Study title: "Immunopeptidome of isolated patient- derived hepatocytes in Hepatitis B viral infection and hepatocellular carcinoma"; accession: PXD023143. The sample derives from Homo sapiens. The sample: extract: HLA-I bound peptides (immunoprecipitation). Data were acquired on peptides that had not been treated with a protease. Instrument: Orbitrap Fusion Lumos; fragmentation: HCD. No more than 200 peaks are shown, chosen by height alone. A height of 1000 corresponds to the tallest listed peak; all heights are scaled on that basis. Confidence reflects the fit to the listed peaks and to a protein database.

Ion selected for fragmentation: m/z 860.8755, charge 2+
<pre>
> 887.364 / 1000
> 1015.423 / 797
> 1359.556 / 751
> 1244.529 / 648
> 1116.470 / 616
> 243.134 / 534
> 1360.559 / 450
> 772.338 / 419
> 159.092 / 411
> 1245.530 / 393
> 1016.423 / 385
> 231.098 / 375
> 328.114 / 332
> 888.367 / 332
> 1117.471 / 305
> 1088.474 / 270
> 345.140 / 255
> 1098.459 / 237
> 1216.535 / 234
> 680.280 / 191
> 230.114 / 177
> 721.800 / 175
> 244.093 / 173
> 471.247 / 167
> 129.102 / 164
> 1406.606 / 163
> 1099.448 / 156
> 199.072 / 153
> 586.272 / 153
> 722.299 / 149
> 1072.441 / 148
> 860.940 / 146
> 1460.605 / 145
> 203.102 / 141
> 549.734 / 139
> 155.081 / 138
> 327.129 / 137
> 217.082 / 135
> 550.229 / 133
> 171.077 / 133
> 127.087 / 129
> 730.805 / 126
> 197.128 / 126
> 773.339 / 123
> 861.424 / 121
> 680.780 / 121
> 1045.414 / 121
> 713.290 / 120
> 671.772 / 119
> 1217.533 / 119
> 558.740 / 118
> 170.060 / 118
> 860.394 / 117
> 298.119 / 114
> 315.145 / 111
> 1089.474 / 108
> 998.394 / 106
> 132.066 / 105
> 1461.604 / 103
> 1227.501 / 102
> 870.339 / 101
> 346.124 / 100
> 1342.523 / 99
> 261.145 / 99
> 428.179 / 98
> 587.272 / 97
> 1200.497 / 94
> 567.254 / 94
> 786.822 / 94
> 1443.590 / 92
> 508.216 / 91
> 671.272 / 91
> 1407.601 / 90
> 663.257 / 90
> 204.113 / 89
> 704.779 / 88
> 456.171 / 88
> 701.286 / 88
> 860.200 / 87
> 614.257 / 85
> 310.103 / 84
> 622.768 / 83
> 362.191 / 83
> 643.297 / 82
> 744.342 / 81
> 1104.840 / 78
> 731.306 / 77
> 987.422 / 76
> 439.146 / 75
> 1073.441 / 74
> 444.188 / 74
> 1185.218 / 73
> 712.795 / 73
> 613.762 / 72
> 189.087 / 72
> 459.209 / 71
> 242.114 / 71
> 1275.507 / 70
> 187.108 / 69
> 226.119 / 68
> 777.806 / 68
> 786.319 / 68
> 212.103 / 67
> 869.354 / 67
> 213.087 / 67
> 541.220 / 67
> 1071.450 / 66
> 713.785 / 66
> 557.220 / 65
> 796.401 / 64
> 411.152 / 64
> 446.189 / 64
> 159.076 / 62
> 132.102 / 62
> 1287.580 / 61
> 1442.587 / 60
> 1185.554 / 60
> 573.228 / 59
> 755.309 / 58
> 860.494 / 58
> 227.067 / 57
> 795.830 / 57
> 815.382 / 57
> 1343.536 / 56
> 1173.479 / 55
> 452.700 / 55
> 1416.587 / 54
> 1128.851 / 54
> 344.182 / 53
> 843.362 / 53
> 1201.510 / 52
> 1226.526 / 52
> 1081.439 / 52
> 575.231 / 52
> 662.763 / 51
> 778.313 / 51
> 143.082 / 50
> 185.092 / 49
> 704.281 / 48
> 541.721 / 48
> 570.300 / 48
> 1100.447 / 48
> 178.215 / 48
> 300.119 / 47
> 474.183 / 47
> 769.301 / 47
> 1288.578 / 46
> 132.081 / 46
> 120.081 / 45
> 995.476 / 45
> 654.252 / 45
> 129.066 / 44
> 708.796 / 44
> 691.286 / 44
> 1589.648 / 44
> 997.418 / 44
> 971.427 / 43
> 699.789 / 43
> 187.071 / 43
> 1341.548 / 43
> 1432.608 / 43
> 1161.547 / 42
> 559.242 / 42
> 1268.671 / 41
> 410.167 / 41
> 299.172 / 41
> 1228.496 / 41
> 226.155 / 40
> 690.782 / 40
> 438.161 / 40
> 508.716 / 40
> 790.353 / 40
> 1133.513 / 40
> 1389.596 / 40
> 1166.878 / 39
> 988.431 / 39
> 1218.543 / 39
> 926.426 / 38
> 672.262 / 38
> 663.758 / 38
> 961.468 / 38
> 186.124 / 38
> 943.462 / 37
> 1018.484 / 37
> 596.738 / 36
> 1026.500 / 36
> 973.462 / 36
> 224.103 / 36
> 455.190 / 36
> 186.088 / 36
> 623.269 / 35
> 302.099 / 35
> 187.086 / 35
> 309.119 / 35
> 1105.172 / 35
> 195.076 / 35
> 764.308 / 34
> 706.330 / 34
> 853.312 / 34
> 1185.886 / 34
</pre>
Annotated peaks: 887.364 b7, 1015.423 b8, 1359.556 b11, 1244.529 b10, 1116.470 b9, 243.134 y2-H2O, 1360.559 b11 isotope, 772.338 b6, 159.092 imm. W, 1245.530 b10 isotope, 1016.423 b8 isotope, 231.098 internal TE, 328.114 internal DTE-H2O, 888.367 b7 isotope, 1117.471 b9 isotope, 1088.474 a9, 345.140 internal DQT, 1098.459 b9-H2O, 1216.535 a10, 680.280 b11 2+, 230.114 internal QT, 721.800 b12-H2O 2+, 244.093 internal DQ, 471.247 b3, 1406.606 y12, 1099.448 b9-NH3, 199.072 internal DT-H2O, 586.272 b4, 722.299 b12-H2O 2+ isotope, 1460.605 b12, 203.102 internal TE-CO, 549.734 b9-H2O 2+, 327.129 internal DQT-H2O, 217.082 internal DT, 730.805 b12 2+, 773.339 b6 isotope, 680.780 b11 2+ isotope, 671.772 b11-NH3 2+, 1217.533 a10 isotope, 558.740 b9 2+, 298.119 b2-NH3, 315.145 b2, 1089.474 a9 isotope, 998.394 b8-NH3, 1461.604 b12 isotope, 1227.501 b10-NH3, 870.339 b7-NH3, 346.124 internal DTE, 1342.523 b11-NH3, 261.145 y2, 587.272 b4 isotope, 786.822 b13-H2O 2+ isotope, 1443.590 b12-NH3, 508.216 b8 2+, 671.272 b11-H2O 2+, 1407.601 y12 isotope, 614.257 b10-NH3 2+, 622.768 b10 2+, 362.191 y3, 643.297 b5, 744.342 a6, 731.306 b12 2+ isotope, 987.422 a8, 444.188 b7 2+, 613.762 b10-H2O 2+, 189.087 internal DT-CO, 459.209 y4-H2O, 786.319 b13-H2O 2+, 212.103 internal QT-H2O, 869.354 b7-H2O, 213.087 internal TE-H2O, 446.189 internal TQDT, 159.076 internal GE-CO, 132.102 y1, 1442.587 b12-H2O, 755.309 b6-NH3, 1343.536 b11-NH3 isotope, 344.182 y3-H2O, 1226.526 b10-H2O, 1100.447 b9-NH3 isotope, 474.183 internal EDQT, 1589.648 b13, 997.418 b8-H2O, 187.071 internal GE, 1341.548 b11-H2O, 1432.608 a12, 559.242 b9 2+ isotope, 1228.496 b10-NH3 isotope, 508.716 b8 2+ isotope, 988.431 a8 isotope, 1218.543 a10 2nd isotope, 623.269 b10 2+ isotope, 302.099 internal DGE, 706.330 y6
Candidate peptides:
1. WQRDGEDQTQDTEL (confidence 0.99)
Mods: none; Matched intensity: 70%; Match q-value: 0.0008; Observed mass: 1719.736 Da